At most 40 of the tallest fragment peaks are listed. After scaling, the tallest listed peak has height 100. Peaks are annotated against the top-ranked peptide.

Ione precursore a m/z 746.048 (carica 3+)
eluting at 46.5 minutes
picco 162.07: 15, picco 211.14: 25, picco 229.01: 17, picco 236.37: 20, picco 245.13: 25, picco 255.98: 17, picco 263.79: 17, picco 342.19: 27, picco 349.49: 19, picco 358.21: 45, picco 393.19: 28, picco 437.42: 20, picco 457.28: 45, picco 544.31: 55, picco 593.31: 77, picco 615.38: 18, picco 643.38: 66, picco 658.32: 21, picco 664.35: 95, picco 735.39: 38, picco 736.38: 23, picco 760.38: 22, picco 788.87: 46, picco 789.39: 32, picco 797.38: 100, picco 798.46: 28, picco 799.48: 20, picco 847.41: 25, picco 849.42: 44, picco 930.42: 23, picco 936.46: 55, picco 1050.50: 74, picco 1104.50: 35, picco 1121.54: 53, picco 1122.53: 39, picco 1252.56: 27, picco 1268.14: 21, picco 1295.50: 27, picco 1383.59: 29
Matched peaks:
211.14	internal PL
245.13	y4-NH3++
342.19	internal PLM
358.21	internal PFL
393.19	y3+
457.28	internal PFLV
544.31	b5+
593.31	y5+
643.38	b6+
664.35	y6+
735.39	y7+
788.87	y15-NH3++
797.38	y15++
849.42	y8+
936.46	y9+
1050.50	y10+
1104.50	y11-NH3+
1121.54	y11+
1252.56	y12+
Best match: VSPFLVPLMMANSNAASISMR (0.99)
Modifications: none
Molecular formula: C97H162N26O28S3
Monoisotopic mass: 2235.1214 Da
Matched intensity: 68%
Organism: Ferrimicrobium acidiphilum

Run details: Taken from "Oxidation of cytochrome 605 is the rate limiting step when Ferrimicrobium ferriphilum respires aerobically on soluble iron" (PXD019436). Sample from Ferrimicrobium acidiphilum DSM 19497. The sample: strain: DSM 19497; material: cells. The digestion used trypsin. Instrument = Orbitrap Fusion; fragmentation = HCD.